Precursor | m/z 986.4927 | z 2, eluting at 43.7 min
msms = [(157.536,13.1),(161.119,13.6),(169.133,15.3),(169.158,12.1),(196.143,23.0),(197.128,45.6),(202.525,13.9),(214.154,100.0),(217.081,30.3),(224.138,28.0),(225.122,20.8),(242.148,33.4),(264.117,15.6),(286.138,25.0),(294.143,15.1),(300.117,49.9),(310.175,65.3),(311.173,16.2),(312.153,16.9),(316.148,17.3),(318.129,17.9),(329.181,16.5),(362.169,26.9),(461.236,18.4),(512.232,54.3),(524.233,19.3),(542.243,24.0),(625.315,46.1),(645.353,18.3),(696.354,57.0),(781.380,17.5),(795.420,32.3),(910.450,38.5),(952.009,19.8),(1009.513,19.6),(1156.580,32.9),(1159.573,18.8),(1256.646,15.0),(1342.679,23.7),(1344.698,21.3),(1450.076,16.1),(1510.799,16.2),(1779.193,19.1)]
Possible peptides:
1) QLSETASVFVDVALSDYK (almost certain, 99%)
Formula: C88H138N20O31 | Explained intensity: 70% | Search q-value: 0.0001 | Species: Flavobacterium johnsoniae | Observed mass: 1970.971 Da | Order not fixed by the main ion series: Q1-L2, E4-A6, S7-V8, S15-D16, Y17-K18
Identified fragments: 214.154 = a2; 217.081 = int(SE); 224.138 = b2-H2O; 225.122 = b2-NH3; 242.148 = b2; 286.138 = int(DVA); 300.117 = int(SET-H2O); 310.175 = y2; 311.173 = b3-H2O; 312.153 = b3-NH3; 316.148 = int(LSD); 318.129 = int(SET); 329.181 = b3; 362.169 = int(FVD); 461.236 = int(VFVD); 512.232 = y4; 542.243 = b5-NH3; 625.315 = y5; 696.354 = y6; 795.420 = y7; 910.450 = y8; 1009.513 = y9; 1156.580 = y10; 1342.679 = y12

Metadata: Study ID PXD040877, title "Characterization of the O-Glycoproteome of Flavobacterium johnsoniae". Sample species: Flavobacterium johnsoniae UW101. The peptides come from proteins digested with trypsin. Data were collected on Orbitrap Fusion Lumos.